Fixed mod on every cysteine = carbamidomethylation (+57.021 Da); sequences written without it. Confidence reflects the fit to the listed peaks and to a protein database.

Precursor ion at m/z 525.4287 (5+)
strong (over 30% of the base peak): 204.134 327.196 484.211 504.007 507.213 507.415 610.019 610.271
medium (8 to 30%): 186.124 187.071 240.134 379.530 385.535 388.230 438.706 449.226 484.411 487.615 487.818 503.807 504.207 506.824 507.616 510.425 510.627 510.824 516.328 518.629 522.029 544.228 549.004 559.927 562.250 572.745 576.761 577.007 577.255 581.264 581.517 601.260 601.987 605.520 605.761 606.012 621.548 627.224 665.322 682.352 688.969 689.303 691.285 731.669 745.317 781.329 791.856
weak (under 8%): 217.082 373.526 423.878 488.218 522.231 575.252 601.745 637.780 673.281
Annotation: 204.134 y2, 562.250 y5, 691.285 y6, 438.706 y8++, 575.252 y11++, 559.927 y15+++, 688.969 y18+++, 731.669 y19+++, 488.218 y21^5, 187.071 b2, 186.124 y2-H2O, 673.281 y6-H2O, 522.029 prec-NH3^5, 522.231 prec-NH3^5 M+1, 689.303 y18+++ M+1
Best candidate: GEDEKEEEDRKETGDGKENEDGK
Estimated probability: 90%
Calculated monoisotopic mass: 2622.1165 Da
Mass error: -3.6 ppm
Share of listed intensity explained: 18%
Protein match: High mobility group nucleosome-binding domain-containing protein 5 (HMGN5, P82970)
Residues: 193-215
Neutral mass: 2622.107 Da
Stretches of unproven order: G1-E2, D3-E4, D9-E12, T13-D15, G16-K17, N19-D21, G22-K23

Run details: Source organism: Homo sapiens. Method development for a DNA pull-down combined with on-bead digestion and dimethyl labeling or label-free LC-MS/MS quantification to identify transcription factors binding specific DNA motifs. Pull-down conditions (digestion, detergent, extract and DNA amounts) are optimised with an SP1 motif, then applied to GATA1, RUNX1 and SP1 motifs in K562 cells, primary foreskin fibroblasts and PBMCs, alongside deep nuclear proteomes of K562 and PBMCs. Experimental condition: material: peripheral blood mononuclear cell nuclear extract; treatment: none (nuclear proteome); extract: nuclear extract, FASP digest; method: label-free, SAX fractionation; fraction: SAX pH 3. The peptides result from digestion with trypsin. Note that fragmentation was by HCD.